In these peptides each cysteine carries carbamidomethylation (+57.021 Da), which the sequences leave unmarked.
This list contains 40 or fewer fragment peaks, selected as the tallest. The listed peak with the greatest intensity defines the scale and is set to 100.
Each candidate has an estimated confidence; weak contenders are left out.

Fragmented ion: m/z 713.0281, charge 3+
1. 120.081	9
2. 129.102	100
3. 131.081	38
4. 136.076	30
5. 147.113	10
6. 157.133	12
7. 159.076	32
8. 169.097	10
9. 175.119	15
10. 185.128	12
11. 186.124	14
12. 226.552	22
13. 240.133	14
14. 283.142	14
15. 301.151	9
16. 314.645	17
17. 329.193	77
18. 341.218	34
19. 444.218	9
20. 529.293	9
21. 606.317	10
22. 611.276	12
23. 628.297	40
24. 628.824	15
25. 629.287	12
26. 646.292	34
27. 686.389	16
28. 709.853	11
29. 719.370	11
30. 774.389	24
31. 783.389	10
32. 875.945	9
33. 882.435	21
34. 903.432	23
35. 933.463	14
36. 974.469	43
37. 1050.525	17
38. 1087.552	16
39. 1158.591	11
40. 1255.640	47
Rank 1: SAIDGKFYPALAEKW[+15.9949]DGPR
Conf.: highly likely
Modifications: oxidation on W15; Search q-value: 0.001; Protein: ABC-type dipeptide transport system, periplasmic component (Ferpe_1837, H9UEE5); Location: 73-91; Taxon: Fervidobacterium pennivorans
Ions assigned:
1. 120.081	9 imm F
2. 129.102	100 unknown
3. 131.081	38 a(2)
4. 136.076	30 imm Y
5. 147.113	10 unknown
6. 157.133	12 int(AI-CO)
7. 159.076	32 b(2)
8. 169.097	10 int(PA)
9. 175.119	15 y(1)
10. 185.128	12 int(AI)
11. 186.124	14 int(GK)
12. 226.552	22 unknown
13. 240.133	14 unknown
14. 283.142	14 unknown
15. 301.151	9 int(DGK)
16. 314.645	17 y(5)-H2O(2+)
17. 329.193	77 y(3)
18. 341.218	34 unknown
19. 444.218	9 y(4)
20. 529.293	9 unknown
21. 606.317	10 unknown
22. 611.276	12 unknown
23. 628.297	40 unknown
24. 628.824	15 unknown
25. 629.287	12 unknown
26. 646.292	34 y(5)
27. 686.389	16 unknown
28. 709.853	11 y(12)(2+)
29. 719.370	11 b(7)
30. 774.389	24 y(6)
31. 783.389	10 y(13)(2+)
32. 875.945	9 y(15)(2+)
33. 882.435	21 b(8)
34. 903.432	23 y(7)
35. 933.463	14 b(17)(2+)
36. 974.469	43 y(8)
37. 1050.525	17 b(10)
38. 1087.552	16 y(9)
39. 1158.591	11 y(10)
40. 1255.640	47 y(11)

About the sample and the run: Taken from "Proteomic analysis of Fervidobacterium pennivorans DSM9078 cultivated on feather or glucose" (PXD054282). Sample from Fervidobacterium pennivorans DSM 9078. Proteins were proteolysed with trypsin. Spectra from Orbitrap Exploris 480.